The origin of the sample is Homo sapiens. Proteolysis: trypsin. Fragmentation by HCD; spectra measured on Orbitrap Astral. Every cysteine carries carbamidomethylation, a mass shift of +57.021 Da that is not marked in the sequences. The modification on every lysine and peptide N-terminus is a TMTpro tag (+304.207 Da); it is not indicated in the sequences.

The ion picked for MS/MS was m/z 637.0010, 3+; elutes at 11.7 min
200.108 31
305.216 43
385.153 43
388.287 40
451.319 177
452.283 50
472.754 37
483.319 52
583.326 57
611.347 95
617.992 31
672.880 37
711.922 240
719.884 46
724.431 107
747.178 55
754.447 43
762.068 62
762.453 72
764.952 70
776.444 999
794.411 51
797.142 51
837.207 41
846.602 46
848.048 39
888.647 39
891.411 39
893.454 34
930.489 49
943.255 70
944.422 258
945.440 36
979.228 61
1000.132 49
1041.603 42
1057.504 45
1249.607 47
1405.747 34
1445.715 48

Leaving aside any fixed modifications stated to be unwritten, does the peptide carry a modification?
None.

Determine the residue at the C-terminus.
Lysine (K).

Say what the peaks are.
[(451.319, "y1 +K"), (611.347, "y2 +C"), (724.431, "y3 +L"), (452.283, "b1 +F"), (583.326, "b2 +M"), (944.422, "b5 +MDD"), (1057.504, "b6 +I"), (305.216, "intact tag")]

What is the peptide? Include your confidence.
FMMDDIQLCK (prob. 99%)

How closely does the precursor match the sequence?
The calculated value is m/z 637.0008, and the resulting error is +0.4 ppm.

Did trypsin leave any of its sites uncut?
Zero.

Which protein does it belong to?
bMERB domain-containing protein 1 (BMERB1, Q96MC5), residues 76 to 85.